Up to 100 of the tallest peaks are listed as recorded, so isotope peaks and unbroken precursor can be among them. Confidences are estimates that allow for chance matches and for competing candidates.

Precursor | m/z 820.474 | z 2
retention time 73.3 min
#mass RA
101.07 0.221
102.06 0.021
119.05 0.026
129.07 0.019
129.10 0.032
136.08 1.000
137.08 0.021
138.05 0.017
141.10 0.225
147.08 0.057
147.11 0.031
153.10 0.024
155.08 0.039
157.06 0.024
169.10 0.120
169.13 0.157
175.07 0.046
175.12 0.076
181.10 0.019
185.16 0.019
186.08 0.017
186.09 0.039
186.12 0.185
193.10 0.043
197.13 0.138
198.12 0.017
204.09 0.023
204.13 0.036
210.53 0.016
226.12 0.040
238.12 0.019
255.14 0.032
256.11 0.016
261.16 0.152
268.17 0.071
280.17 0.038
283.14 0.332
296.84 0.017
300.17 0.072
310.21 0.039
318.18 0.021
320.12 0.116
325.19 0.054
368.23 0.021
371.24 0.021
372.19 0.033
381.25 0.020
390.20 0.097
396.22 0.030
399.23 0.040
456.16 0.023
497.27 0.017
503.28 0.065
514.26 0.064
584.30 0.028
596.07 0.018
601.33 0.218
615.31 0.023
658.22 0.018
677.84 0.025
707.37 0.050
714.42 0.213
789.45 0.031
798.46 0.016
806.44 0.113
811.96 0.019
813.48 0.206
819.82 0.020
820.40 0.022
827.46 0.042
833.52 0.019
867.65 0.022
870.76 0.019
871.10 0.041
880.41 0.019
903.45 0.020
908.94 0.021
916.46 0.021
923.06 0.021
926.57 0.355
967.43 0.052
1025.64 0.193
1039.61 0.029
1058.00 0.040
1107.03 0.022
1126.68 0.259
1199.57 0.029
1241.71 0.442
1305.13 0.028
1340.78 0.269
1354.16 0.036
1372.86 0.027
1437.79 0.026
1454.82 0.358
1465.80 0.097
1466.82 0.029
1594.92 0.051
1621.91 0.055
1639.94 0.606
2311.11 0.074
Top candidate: K[+57.0215]NVDTVLVLPSIER
Estimated confidence: 0.75
Lower-ranked matches: [+57.0215]-KNVDTVLVLPSIER - 0.15
Localization is not certain.
Neutral mass: 1638.933 Da
Fragment annotation (best match):
  102.06 immonium E
  175.12 y1
  283.14 b2-NH3
  300.17 b2
  310.21 internal VLP
  371.24 a3
  399.23 b3
  514.26 b4
  584.30 y5-NH3
  601.33 y5
  615.31 b5
  714.42 y6
  811.96 prec-NH3++
  813.48 y7
  827.46 b7
  926.57 y8
  1025.64 y9
  1039.61 b9
  1126.68 y10
  1241.71 y11
  1340.78 y12
  1437.79 y13-NH3
  1454.82 y13
  1639.94 prec

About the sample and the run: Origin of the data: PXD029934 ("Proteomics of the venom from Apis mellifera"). Sample from Apis mellifera. Recorded for this sample: material: crude venom. Protease used: trypsin. Instrument = Q Exactive HF-X.